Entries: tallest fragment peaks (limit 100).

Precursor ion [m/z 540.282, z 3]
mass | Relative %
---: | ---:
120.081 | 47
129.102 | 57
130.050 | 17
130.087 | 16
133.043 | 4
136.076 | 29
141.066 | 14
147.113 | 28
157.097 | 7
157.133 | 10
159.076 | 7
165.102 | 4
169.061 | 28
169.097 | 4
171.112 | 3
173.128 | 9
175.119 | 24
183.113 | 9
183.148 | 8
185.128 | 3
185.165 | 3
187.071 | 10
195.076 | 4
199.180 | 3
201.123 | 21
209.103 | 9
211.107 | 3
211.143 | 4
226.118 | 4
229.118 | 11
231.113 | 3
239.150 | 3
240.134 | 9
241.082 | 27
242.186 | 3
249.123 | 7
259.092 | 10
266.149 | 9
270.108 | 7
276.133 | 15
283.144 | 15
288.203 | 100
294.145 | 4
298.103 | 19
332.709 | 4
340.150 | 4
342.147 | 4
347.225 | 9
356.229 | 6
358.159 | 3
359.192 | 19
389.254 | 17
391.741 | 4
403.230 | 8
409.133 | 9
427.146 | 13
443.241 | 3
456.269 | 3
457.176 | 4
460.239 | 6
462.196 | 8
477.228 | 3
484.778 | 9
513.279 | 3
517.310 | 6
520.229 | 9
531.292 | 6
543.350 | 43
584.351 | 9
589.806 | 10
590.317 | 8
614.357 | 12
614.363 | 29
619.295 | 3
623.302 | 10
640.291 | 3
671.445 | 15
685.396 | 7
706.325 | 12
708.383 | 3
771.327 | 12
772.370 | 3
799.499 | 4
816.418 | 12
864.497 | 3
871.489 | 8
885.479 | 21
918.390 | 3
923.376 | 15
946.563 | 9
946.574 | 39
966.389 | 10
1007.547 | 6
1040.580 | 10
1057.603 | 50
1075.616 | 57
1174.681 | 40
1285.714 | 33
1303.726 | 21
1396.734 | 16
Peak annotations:
* 1075.616 = y9
* 129.102 = y1-H2O
* 1057.603 = y9-H2O
* 120.081 = imm F
* 543.350 = y5
* 1174.681 = y10
* 946.574 = y8
* 1285.714 = y11-H2O
* 147.113 = y1
* 169.061 = b2-H2O
* 1303.726 = y11
* 298.103 = b3-H2O
* 130.087 = y1-NH3
* 671.445 = y6
* 427.146 = b4-H2O
* 187.071 = b2
* 347.225 = y3
* 159.076 = a2
* 340.150 = internal EEV-H2O
* 391.741 = y7-NH3++
* 799.499 = y7
* 358.159 = internal EEV
* 242.186 = y2-H2O
Call: EGEEVEFQKPVSLK
Estimated confidence: 0.99
Alternative assignments: none
Modifications: none | Calculated monoisotopic mass: 1617.8250 Da | Bond coverage: 10 of 13 | Source protein: Dynein heavy chain, cytoplasmic (NEMVEDRAFT_v1g241316, A7RXA1) | Residues: 1686-1699 | Neutral mass: 1617.824 Da

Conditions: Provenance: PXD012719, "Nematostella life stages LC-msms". Sampled organism(s): Nematostella vectensis. The protease used was trypsin. Instrument for these spectra: Q Exactive. Multiply charged fragments may be listed at their singly charged m/z, since the data were charge-deconvoluted.